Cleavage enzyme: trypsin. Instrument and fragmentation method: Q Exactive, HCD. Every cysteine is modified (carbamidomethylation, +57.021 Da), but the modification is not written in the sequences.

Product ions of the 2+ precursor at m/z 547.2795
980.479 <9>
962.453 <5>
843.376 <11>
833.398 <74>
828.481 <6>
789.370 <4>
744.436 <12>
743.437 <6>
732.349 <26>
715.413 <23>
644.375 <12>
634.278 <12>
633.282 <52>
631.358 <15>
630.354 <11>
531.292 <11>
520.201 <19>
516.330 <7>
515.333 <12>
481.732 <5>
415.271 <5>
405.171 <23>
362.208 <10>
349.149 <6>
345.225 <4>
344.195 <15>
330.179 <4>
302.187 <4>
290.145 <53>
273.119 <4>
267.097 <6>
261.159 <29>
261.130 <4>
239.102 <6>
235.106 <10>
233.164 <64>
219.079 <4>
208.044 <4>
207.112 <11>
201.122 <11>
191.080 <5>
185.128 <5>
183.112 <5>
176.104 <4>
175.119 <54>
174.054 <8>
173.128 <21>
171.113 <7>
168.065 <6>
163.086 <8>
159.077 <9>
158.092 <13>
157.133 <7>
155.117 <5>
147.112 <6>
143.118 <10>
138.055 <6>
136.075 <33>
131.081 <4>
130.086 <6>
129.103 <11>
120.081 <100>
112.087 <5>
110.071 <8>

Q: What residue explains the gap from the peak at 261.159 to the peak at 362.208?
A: Between the peaks lies a gap of 101.049, matching threonine (T), for which the residue mass is 101.048.

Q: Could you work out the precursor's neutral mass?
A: 1092.544 Da; that is (m/z − 1.00728) times 2.

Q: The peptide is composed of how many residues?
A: 9 amino acid residues.

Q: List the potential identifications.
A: LFTVLDDDR
Assignment confidence: almost certain, 99%

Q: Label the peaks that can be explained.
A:
175.119: y1
290.145: y2
405.171: y3
520.201: y4
633.282: y5
732.349: y6
833.398: y7
261.159: b2
362.208: b3
158.092: y1-NH3
273.119: y2-NH3
962.453: y8-H2O
481.732: y8-H2O++
344.195: b3-H2O
233.164: a2
173.128: internal TV-CO
183.112: internal TV-H2O
201.122: internal TV
112.087: R-NH3 immonium
120.081: F immonium

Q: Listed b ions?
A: b2 and b3.